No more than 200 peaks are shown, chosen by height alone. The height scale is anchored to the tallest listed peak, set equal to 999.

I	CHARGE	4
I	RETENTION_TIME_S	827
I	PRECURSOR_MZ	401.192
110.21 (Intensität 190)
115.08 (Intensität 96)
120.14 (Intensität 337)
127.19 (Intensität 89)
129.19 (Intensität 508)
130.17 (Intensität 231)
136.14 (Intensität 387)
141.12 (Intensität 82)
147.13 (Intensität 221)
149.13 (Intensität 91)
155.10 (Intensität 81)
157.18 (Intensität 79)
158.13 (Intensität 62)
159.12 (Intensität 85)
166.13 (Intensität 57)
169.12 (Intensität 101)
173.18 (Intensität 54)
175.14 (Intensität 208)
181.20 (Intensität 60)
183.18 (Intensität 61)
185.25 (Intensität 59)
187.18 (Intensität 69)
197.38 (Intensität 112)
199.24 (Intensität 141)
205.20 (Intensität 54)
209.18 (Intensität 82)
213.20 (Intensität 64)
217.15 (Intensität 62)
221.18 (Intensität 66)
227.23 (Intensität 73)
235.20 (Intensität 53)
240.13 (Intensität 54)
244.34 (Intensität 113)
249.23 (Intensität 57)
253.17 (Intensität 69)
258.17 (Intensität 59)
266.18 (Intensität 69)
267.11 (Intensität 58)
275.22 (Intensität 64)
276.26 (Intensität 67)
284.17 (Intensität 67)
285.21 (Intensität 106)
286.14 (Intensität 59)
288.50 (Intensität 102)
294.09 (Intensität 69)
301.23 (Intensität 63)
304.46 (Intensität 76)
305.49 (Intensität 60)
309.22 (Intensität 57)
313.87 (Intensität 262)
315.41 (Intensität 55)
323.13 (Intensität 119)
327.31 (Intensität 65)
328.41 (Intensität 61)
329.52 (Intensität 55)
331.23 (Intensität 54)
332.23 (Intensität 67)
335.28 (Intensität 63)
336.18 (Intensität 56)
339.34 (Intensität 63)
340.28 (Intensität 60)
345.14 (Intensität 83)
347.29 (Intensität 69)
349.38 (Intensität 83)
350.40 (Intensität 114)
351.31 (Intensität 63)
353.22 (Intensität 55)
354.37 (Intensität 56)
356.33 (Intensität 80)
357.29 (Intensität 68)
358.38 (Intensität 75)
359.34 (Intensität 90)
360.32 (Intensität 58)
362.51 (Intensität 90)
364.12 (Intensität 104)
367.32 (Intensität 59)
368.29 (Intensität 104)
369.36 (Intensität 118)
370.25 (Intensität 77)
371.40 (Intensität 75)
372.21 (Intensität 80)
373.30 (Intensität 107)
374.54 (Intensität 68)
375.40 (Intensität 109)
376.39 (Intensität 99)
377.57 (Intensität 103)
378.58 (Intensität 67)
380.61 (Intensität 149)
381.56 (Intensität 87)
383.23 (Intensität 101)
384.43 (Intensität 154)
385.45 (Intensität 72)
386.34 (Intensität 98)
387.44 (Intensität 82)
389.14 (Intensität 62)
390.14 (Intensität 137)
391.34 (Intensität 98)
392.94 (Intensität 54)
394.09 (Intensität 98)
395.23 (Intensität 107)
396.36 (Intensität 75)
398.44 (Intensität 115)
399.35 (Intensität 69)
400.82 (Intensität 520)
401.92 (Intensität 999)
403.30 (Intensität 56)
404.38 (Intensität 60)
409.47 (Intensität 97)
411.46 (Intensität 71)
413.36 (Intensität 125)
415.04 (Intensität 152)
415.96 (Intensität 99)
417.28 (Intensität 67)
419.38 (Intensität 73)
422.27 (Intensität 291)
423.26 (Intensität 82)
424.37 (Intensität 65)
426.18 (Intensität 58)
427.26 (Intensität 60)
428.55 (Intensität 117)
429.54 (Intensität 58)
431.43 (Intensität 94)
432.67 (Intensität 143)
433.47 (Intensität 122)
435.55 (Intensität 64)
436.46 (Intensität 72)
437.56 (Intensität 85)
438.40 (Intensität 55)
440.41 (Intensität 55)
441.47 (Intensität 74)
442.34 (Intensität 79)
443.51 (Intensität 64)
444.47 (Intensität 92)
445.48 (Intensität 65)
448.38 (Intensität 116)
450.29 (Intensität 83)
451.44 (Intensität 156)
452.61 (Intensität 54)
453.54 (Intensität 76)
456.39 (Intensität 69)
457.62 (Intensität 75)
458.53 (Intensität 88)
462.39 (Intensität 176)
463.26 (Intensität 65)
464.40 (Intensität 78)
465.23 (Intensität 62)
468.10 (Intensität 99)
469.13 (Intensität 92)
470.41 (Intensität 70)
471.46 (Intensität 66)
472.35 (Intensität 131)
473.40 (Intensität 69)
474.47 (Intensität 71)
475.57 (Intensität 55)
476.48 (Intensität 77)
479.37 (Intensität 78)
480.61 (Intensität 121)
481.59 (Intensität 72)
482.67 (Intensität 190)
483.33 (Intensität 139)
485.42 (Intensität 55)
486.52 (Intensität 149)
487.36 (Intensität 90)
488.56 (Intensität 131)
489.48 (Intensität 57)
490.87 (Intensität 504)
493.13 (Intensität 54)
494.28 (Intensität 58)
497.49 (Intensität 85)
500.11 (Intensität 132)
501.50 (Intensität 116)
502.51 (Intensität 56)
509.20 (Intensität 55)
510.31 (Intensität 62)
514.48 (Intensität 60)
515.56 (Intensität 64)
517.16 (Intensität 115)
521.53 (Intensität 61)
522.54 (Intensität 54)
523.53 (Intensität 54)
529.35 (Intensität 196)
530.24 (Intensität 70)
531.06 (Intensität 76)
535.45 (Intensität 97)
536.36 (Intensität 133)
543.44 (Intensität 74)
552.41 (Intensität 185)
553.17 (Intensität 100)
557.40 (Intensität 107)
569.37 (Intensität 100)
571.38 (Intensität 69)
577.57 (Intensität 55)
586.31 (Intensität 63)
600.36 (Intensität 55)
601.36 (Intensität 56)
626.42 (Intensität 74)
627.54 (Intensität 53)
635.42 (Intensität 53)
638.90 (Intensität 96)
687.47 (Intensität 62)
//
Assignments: imm. F 120.14 | imm. Y 136.14 | y1 175.14 | y3 417.28 | b8++ 422.27 | y9++ 482.67
Sequence: YDADSSGFISAAELR (tentative)
Measured neutral mass: 1600.739 Da

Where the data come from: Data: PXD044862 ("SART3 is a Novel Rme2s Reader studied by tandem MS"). This one is from Homo sapiens. Protein cleavage by trypsin. The mass spectrometer used was Orbitrap Fusion, with HCD as the fragmentation method. Fragments were measured at unit resolution, so match them within 0.5 m/z.